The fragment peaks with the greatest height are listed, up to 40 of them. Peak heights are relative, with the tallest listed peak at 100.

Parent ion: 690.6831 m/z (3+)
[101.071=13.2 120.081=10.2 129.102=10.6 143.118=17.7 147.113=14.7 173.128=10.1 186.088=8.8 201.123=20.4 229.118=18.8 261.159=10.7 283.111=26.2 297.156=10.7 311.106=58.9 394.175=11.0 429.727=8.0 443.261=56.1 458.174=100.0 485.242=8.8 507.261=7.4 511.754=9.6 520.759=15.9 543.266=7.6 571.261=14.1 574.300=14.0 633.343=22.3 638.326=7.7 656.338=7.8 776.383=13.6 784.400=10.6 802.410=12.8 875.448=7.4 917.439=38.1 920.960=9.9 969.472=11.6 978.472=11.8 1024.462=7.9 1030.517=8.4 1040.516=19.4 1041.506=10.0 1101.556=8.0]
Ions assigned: y1 +K = 147.113 | y4 +PAQ = 443.261 | y5 +M = 574.300 | y7 +DL = 802.410 | y8 +D = 917.439 | y9 +I = 1030.517 | y10 +A = 1101.556 | b5 = 656.338 | b6 +Q = 784.400 | b8 +GQ = 969.472 | b8++ = 485.242 | b9 +A = 1040.516 | b9++ = 520.759 | y1-H2O = 129.102 | b5-H2O = 638.326 | b9-H2O++ = 511.754 | PAQ internal = 297.156 | Imm-Q = 101.071
ID: EQRLEQGQAIDDLMPAQK, confident
Elemental formula: C86H144N26O31S
Monoisotopic mass: 2069.0212 Da
Precursor error: +3.0 ppm
Explained intensity: 40%
Cleavages seen: 9 of 17
Source protein: Creatine kinase B-type (CKB, P12277)
Position in protein: 364-381
Protein's organism: Homo sapiens
Precursor neutral mass: 2069.027 Da
Order not fixed by the main ion series: E1-E5, G7-Q8, D12-L13, P15-Q17

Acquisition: The sample was prepared from Homo sapiens. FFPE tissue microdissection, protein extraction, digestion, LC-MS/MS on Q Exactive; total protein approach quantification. Recorded for this sample: material: colorectal tissue, microdissected cells (FFPE); clinical group: normal mucosa. Fragmentation | HCD.